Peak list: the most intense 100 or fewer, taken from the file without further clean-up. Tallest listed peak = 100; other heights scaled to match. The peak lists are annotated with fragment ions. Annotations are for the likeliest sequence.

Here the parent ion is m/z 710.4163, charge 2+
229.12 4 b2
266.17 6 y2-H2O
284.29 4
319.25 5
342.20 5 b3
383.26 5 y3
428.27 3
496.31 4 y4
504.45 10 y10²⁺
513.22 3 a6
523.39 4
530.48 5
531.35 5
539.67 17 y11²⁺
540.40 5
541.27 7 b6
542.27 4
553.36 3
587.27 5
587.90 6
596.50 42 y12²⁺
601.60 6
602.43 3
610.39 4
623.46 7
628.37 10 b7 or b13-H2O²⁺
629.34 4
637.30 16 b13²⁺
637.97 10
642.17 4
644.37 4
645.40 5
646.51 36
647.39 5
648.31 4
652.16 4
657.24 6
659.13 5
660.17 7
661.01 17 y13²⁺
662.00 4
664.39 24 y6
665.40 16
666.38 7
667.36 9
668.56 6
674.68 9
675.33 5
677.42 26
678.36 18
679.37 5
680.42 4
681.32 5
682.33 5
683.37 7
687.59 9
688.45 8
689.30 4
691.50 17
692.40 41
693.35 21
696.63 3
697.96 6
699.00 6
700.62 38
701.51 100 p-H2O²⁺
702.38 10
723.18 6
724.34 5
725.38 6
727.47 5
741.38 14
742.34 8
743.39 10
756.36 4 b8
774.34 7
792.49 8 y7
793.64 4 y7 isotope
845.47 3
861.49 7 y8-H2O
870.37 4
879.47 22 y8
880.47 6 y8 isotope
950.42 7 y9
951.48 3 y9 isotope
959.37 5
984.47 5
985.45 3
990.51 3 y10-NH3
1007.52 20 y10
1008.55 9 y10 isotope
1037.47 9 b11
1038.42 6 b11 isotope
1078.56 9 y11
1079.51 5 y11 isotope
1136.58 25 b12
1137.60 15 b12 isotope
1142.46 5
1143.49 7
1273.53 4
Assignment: VELAGASKPAIVHK - confident
Mods: none
Formula: C64H110N18O18
Precursor error: -4.6 ppm
Matched intensity: 44%
Backbone bonds with an ion: 12 of 13
Neutral mass: 1418.818 Da
Residues whose order the peaks leave open: P9-A10

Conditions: In terms of species, the sample is from Magallana gigas. Conditions of this sample: material: gill mitochondria; extract: phosphoprotein-enriched mitochondrial proteins. The peptides result from digestion with trypsin. Low-resolution MS/MS; allow 0.5 m/z on fragment masses.